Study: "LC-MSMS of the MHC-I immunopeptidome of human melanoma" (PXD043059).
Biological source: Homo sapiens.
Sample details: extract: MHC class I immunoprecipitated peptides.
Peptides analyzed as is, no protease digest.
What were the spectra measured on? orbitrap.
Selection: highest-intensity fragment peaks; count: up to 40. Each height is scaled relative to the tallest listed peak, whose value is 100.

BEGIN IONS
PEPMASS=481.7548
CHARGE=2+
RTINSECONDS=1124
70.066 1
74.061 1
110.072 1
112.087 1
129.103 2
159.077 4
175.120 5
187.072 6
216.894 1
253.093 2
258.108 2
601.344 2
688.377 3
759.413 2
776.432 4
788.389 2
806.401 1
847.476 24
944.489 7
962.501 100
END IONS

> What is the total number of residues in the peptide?
9 residues in total.

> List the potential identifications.
1. DAASSSLRR - secure

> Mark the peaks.
962.501 [parent], 847.476 [y8], 187.072 [b2], 175.120 [y1], 159.077 [a2], 776.432 [y7], 688.377 [y6-NH3], 258.108 [b3], 788.389 [b8], 759.413 [y7-NH3], 601.344 [y5-NH3], 112.087 [Imm-R-NH3]

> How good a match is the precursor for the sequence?
m/z (calc) = 481.7543; error = +1.0 ppm.

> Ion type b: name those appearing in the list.
b2, b3 and b8.

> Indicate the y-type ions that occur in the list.
y1, y7 and y8.